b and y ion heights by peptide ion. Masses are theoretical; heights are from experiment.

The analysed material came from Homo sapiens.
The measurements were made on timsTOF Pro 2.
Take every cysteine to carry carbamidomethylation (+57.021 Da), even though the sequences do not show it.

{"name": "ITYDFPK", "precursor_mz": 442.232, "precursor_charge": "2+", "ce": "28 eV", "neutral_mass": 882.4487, "data": [[215.139, 57, "b2"], [391.234, 32, "y3"], [493.229, 50, "b4"], [669.324, 33, "y5"], [770.372, 100, "y6"]]}

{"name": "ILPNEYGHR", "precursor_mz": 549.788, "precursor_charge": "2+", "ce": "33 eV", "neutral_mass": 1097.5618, "data": [[369.199, 28, "y3"], [532.263, 48, "y4"], [567.314, 17, "b5"], [661.305, 32, "y5"], [775.348, 41, "y6"], [872.401, 100, "y7"], [985.485, 19, "y8"]]}

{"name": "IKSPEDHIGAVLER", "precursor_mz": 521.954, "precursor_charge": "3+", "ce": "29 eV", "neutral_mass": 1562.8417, "data": [[329.218, 62, "b3"], [379.232, 68, "y7²⁺"], [417.246, 47, "y3"], [516.314, 6, "y4"], [587.351, 44, "y5"], [618.323, 50, "y11²⁺"], [644.373, 70, "y6"], [661.839, 100, "y12²⁺"], [670.341, 64, "b6"], [695.372, 46, "b13²⁺"], [725.886, 53, "y13²⁺"], [757.457, 41, "y7"], [894.516, 72, "y8"], [1009.543, 32, "y9"]]}

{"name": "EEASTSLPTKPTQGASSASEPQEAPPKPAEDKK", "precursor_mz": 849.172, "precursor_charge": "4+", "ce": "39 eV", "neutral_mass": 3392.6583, "data": [[518.209, 38, "b5"], [605.241, 42, "b6"], [687.367, 33, "y6"], [717.883, 28, "y13²⁺"], [718.325, 36, "b7"], [749.873, 54, "b15²⁺"], [782.404, 24, "y14²⁺"], [825.920, 43, "y15²⁺"], [861.439, 68, "y16²⁺"], [948.471, 100, "y18²⁺"], [983.989, 56, "y19²⁺"], [1012.500, 48, "y20²⁺"], [1080.605, 43, "y10"], [1175.580, 54, "y23²⁺"], [1242.621, 32, "b12"], [1563.801, 6, "y14"]]}

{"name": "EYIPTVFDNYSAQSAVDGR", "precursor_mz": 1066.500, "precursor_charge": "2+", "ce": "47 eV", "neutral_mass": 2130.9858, "data": [[232.140, 85, "y2"], [293.113, 87, "b2"], [347.167, 68, "y3"], [406.197, 75, "b3"], [517.273, 80, "y5"], [604.298, 80, "b5"], [604.305, 100, "y6"], [703.366, 86, "b6"], [732.363, 95, "y7"], [890.433, 80, "y9"], [1079.504, 86, "b9"], [1167.539, 71, "y11"], [1242.568, 56, "b10"], [1282.566, 89, "y12"], [1329.600, 24, "b11"], [1400.637, 49, "b12"], [1429.634, 61, "y13"], [1528.703, 30, "y14"]]}

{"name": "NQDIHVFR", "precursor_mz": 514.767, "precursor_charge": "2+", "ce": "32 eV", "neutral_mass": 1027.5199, "data": [[322.187, 100, "y2"], [358.136, 70, "b3"], [421.256, 45, "y3"], [471.220, 41, "b4"], [558.315, 71, "y4"], [608.279, 35, "b5"], [671.399, 96, "y5"], [707.347, 30, "b6"], [786.426, 31, "y6"], [854.416, 36, "b7"], [914.484, 19, "y7"]]}

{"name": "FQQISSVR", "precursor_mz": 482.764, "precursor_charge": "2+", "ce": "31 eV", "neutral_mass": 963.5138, "data": [[274.187, 22, "y2"], [276.134, 19, "b2"], [361.219, 13, "y3"], [404.193, 9, "b3"], [448.251, 34, "y4"], [561.336, 27, "y5"], [689.394, 100, "y6"], [691.341, 9, "b6"], [817.453, 10, "y7"]]}

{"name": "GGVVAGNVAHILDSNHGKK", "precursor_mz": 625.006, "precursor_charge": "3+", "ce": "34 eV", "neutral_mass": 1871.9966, "data": [[275.208, 43, "y2"], [313.187, 39, "b4"], [449.741, 57, "y8²⁺"], [506.283, 53, "y9²⁺"], [610.331, 52, "y11²⁺"], [654.357, 13, "b8"], [670.363, 5, "y6"], [716.886, 39, "y13²⁺"], [725.394, 15, "b9"], [745.397, 100, "y14²⁺"], [780.916, 63, "y15²⁺"], [785.390, 27, "y7"], [830.450, 54, "y16²⁺"], [898.474, 48, "y8"], [1011.558, 34, "y9"], [1148.617, 24, "y10"], [1219.654, 21, "y11"]]}

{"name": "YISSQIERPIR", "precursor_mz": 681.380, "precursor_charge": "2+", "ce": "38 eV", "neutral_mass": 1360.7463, "data": [[451.219, 69, "b4"], [579.277, 67, "b5"], [670.399, 46, "y5"], [692.361, 28, "b6"], [821.404, 100, "b7"], [977.505, 53, "b8"], [1085.606, 63, "y9"], [1187.642, 77, "b10"]]}

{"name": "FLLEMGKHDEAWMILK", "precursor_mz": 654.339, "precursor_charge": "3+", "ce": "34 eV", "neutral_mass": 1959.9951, "data": [[260.197, 65, "y2"], [373.281, 42, "y3"], [504.321, 54, "y4"], [571.787, 7, "y9²⁺"], [635.834, 38, "y10²⁺"], [664.345, 70, "y11²⁺"], [729.865, 75, "y12²⁺"], [761.438, 20, "y6"], [794.387, 76, "y13²⁺"], [794.868, 57, "b13²⁺"], [850.929, 100, "y14²⁺"], [851.410, 79, "b14²⁺"], [907.471, 40, "y15²⁺"], [907.952, 43, "b15²⁺"], [956.502, 46, "b8"], [1142.566, 53, "y9"], [1270.661, 26, "y10"]]}

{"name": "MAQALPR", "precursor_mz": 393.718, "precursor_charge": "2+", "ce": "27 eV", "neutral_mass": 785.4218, "data": [[272.172, 38, "y2"], [331.143, 22, "b3"], [385.256, 28, "y3"], [402.181, 20, "b4"], [456.293, 34, "y4"], [584.352, 49, "y5"], [655.389, 100, "y6"]]}